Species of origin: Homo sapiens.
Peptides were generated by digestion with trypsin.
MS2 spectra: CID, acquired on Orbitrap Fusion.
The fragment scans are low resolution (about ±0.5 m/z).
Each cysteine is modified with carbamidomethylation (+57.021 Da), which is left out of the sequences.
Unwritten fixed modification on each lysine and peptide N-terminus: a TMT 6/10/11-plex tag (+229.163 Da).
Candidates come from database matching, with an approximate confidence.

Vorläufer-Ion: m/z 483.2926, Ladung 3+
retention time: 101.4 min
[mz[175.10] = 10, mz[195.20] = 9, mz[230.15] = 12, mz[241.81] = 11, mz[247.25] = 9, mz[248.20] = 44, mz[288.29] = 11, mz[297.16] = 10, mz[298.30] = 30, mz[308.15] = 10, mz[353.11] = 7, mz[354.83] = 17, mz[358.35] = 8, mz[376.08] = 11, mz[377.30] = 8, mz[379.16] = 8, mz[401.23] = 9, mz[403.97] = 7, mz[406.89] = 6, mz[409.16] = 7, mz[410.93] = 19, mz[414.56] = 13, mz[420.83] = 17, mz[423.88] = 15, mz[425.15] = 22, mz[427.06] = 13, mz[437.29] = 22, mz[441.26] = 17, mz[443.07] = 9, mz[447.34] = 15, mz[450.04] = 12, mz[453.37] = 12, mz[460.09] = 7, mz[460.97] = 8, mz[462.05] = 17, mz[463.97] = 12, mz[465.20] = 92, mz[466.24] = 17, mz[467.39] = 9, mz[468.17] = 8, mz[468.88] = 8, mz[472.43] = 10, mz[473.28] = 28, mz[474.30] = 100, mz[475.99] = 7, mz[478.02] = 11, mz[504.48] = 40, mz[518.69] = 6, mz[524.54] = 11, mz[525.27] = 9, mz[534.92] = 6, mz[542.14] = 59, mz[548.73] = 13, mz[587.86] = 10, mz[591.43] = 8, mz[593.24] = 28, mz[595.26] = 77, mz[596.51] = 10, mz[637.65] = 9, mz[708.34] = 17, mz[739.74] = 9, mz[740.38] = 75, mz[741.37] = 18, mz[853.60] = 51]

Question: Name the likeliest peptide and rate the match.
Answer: YSLFILGHLR
ID confidence: 99%
Could also be: none

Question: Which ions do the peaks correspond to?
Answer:
175.10	y1+
298.30	y5++
354.83	y6++
425.15	y3+
465.20	y4-NH3+
466.24	y4-NH3+ M+1
593.24	b3+
595.26	y5+
708.34	y6+
740.38	b4+
741.37	b4+ M+1

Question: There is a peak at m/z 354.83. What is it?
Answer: m/z 354.83 corresponds to y6++, i.e. the last 6 residues (ILGHLR), charge 2+.

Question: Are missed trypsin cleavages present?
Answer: It has none.

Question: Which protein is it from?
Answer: Probable helicase senataxin (SETX, Q7Z333), residues 2417 to 2426.

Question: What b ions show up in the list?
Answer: b3 and b4.